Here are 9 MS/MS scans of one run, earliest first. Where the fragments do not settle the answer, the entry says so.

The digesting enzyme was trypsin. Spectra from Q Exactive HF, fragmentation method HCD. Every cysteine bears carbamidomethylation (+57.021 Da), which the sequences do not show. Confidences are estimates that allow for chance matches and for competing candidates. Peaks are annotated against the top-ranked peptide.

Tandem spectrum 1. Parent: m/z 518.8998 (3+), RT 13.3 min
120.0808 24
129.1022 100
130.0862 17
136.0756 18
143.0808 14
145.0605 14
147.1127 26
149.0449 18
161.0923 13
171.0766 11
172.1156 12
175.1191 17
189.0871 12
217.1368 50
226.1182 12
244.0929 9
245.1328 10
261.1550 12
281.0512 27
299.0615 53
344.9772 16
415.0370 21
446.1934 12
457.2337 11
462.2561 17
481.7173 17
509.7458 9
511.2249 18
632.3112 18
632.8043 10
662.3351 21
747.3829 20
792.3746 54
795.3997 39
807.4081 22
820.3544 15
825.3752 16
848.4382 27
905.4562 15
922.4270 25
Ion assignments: [(147.1127, "y(1) +K"), (261.1550, "y(2) +N"), (825.3752, "y(7)"), (481.7173, "y(8)^2+ +H"), (632.3112, "y(11)^2+ +STI"), (145.0605, "b(2) +GS"), (129.1022, "y(1)-H2O"), (130.0862, "y(1)-NH3"), (136.0756, "imm. Y")]
ID: GSM(+15.99)STIHYN(+0.98)TNANK, 40%; or GSM(+15.99)STIHYNTN(+0.98)ANK, 40%
Localization is not certain.

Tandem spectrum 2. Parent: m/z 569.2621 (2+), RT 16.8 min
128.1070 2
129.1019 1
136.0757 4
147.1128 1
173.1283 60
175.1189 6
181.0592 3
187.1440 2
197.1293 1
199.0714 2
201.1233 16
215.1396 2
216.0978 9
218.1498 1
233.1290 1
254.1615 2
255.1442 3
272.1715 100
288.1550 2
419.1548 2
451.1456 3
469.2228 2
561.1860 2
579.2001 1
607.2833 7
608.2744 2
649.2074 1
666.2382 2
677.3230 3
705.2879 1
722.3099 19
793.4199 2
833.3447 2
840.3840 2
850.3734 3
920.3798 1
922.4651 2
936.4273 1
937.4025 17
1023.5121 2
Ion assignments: [(175.1189, "y(1) +R"), (272.1715, "y(2) +P"), (607.2833, "y(5) +GYD"), (722.3099, "y(6) +N(+0.98)"), (850.3734, "y(7) +Q"), (937.4025, "y(8) +S"), (201.1233, "b(2) +SI"), (288.1550, "b(3) +S"), (254.1615, "y(2)-H2O"), (255.1442, "y(2)-NH3"), (705.2879, "y(6)-NH3"), (833.3447, "y(7)-NH3"), (920.3798, "y(8)-NH3"), (173.1283, "a(2)"), (216.0978, "int SQ"), (451.1456, "int N(+0.98)GYD"), (136.0757, "imm. Y")]
ID: SISQN(+0.98)GYDPR, 98%
Molecular formula: C47H72N14O19; Intensity explained: 87%; Stretches of unproven order: S1-I2, G6-D8

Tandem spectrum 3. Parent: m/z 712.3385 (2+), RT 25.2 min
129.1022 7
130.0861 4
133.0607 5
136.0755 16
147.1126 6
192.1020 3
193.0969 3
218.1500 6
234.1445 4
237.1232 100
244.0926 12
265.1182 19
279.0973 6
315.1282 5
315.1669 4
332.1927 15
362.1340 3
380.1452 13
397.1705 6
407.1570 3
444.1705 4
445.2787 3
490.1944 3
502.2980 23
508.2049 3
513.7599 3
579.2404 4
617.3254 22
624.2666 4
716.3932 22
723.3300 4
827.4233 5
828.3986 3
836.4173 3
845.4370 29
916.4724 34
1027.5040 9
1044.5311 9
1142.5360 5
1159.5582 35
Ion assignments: [(147.1126, "y(1) +K"), (234.1445, "y(2) +S"), (624.2666, "y(6)"), (723.3300, "y(7) +V"), (836.4173, "y(8) +I"), (129.1022, "y(1)-H2O"), (130.0861, "y(1)-NH3")]
ID: TTEQQIVGSMN(+0.98)SK, 80%

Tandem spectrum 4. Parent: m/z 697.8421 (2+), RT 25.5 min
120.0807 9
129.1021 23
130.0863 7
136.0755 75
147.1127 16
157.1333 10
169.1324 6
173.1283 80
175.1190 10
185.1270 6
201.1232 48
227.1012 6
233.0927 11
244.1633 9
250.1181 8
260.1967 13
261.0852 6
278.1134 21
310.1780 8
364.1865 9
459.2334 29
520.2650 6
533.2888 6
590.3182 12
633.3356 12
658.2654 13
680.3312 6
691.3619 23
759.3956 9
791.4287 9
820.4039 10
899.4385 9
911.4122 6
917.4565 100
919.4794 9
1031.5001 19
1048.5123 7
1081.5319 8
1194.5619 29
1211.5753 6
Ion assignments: [(147.1127, "y(1) +K"), (260.1967, "y(2) +L"), (533.2888, "y(5) +TGD"), (590.3182, "y(6) +G"), (691.3619, "y(7) +T"), (820.4039, "y(8) +E"), (917.4565, "y(9) +P"), (459.2334, "y(9)^2+"), (1031.5001, "y(10) +N"), (1194.5619, "y(11) +Y"), (201.1232, "b(2) +TV"), (364.1865, "b(3) +Y"), (129.1021, "y(1)-H2O"), (130.0863, "y(1)-NH3"), (899.4385, "y(9)-H2O"), (173.1283, "a(2)"), (227.1012, "int PE"), (250.1181, "int YN-CO"), (278.1134, "int YN"), (136.0755, "imm. Y")]
ID: TVYNPETGTGDLK, 99%
Molecular formula: C60H95N15O23; Intensity explained: 77%; Stretches of unproven order: T1-V2, T9-D11

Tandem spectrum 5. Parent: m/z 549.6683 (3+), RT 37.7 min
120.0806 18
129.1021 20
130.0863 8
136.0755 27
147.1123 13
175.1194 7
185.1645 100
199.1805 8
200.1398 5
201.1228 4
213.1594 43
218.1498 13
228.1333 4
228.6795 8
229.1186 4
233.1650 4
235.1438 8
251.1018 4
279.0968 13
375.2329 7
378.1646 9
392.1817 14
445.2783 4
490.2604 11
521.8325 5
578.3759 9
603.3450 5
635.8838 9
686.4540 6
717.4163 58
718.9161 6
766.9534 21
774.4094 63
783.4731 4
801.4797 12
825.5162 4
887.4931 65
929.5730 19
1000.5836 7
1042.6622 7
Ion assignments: [(147.1123, "y(1) +K"), (218.1498, "y(2) +A"), (445.2783, "y(4) +NI"), (686.4540, "y(6) +KL"), (801.4797, "y(7) +D"), (929.5730, "y(8) +K"), (1042.6622, "y(9) +L"), (521.8325, "y(9)^2+"), (578.3759, "y(10)^2+ +L"), (635.8838, "y(11)^2+ +D"), (766.9534, "y(13)^2+ +VY"), (213.1594, "b(2) +IV"), (717.4163, "b(6)"), (129.1021, "y(1)-H2O"), (130.0863, "y(1)-NH3"), (200.1398, "y(2)-H2O"), (201.1228, "y(2)-NH3"), (783.4731, "y(7)-H2O"), (185.1645, "a(2)"), (228.1333, "int LN"), (229.1186, "int DL"), (251.1018, "int YD-CO"), (279.0968, "int YD"), (378.1646, "int VYD"), (392.1817, "int YDL"), (136.0755, "imm. Y")]
ID: IVYDLLKDKLNIAK with an M+1 precursor, 99%
Molecular formula: C77H132N18O21; Intensity explained: 66%; Stretches of unproven order: K9-L10, N11-I12

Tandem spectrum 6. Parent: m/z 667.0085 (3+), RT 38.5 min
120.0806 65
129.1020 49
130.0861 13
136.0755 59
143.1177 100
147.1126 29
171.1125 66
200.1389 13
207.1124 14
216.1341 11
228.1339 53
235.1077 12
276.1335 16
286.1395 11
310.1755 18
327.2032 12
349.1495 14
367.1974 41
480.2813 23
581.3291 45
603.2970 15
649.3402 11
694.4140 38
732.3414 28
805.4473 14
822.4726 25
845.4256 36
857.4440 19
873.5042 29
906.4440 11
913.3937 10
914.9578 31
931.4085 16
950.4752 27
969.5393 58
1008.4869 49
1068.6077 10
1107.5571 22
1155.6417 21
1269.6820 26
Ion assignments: [(147.1126, "y(1) +K"), (310.1755, "y(2) +Y"), (367.1974, "y(3) +G"), (480.2813, "y(4) +L"), (581.3291, "y(5) +T"), (694.4140, "y(6) +I"), (822.4726, "y(7) +Q"), (969.5393, "y(8) +F"), (1068.6077, "y(9) +V"), (1155.6417, "y(10) +S"), (1269.6820, "y(11) +N"), (129.1020, "y(1)-H2O"), (130.0861, "y(1)-NH3"), (805.4473, "y(7)-NH3"), (143.1177, "int LG-CO"), (171.1125, "int LG"), (276.1335, "int FQ"), (120.0806, "imm. F"), (136.0755, "imm. Y")]
ID: IADGDAGQNSVFQITLGYK with an M+2 precursor, 99%
Molecular formula: C88H137N23O30; Intensity explained: 62%; Stretches of unproven order: I1-Q8

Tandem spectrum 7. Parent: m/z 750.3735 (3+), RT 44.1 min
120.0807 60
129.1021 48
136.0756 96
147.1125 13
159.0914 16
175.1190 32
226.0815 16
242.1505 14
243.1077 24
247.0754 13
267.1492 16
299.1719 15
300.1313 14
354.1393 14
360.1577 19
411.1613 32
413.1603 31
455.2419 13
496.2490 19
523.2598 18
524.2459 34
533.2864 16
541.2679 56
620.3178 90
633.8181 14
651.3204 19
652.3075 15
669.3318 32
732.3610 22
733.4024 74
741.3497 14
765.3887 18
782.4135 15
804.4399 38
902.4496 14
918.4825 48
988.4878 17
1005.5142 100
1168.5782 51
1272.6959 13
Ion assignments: [(175.1190, "y(1) +R"), (533.2864, "y(4) +NML"), (267.1492, "y(4)^2+"), (620.3178, "y(5) +S"), (733.4024, "y(6) +L"), (804.4399, "y(7) +A"), (918.4825, "y(8) +N"), (1005.5142, "y(9) +S"), (1168.5782, "y(10) +Y"), (243.1077, "b(2) +QN"), (541.2679, "b(5) +QGI"), (669.3318, "b(6) +Q"), (782.4135, "b(7) +I"), (988.4878, "y(9)-NH3"), (226.0815, "b(2)-NH3"), (354.1393, "b(3)-NH3"), (411.1613, "b(4)-NH3"), (523.2598, "b(5)-H2O"), (524.2459, "b(5)-NH3"), (651.3204, "b(6)-H2O"), (652.3075, "b(6)-NH3"), (765.3887, "b(7)-NH3"), (242.1505, "int IQ"), (299.1719, "int QGI"), (300.1313, "int NQG"), (136.0756, "imm. Y")]
ID: QNQGIQIGNQYSNALSNMLR, 75%

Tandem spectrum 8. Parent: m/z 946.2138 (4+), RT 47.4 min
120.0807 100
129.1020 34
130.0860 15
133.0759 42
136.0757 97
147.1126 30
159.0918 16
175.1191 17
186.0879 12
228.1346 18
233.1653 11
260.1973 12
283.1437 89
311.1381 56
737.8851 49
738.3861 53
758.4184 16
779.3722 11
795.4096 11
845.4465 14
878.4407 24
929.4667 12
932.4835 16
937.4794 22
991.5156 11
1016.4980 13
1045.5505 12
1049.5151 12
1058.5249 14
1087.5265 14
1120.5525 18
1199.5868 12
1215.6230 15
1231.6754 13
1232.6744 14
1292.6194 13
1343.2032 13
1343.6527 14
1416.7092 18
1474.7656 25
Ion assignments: [(147.1126, "y(1) +K"), (260.1973, "y(2) +L"), (1474.7656, "y(13)"), (737.8851, "y(13)^2+"), (1016.4980, "y(18)^2+"), (311.1381, "b(2) +FY"), (129.1020, "y(1)-H2O"), (130.0860, "y(1)-NH3"), (1087.5265, "b(18)-H2O^2+"), (283.1437, "a(2)"), (186.0879, "int NA"), (228.1346, "int IN"), (120.0807, "imm. F"), (136.0757, "imm. Y"), (159.0918, "imm. W"), (738.3861, "y(13)^2+ 13C")]
ID: FYINANNLFTWDHLDDLVDPESNGSNRYPLLK with an M+1 precursor, 60%

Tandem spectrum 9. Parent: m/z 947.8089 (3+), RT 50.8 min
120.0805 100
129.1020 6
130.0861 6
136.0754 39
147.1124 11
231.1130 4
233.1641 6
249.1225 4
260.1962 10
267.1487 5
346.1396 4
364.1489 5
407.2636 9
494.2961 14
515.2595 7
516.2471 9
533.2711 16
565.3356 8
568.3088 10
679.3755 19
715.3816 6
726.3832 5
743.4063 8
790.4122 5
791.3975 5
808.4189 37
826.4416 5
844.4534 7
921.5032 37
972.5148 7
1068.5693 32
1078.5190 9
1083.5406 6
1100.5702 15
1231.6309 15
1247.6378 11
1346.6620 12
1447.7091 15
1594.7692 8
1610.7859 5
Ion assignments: -
ID: unidentified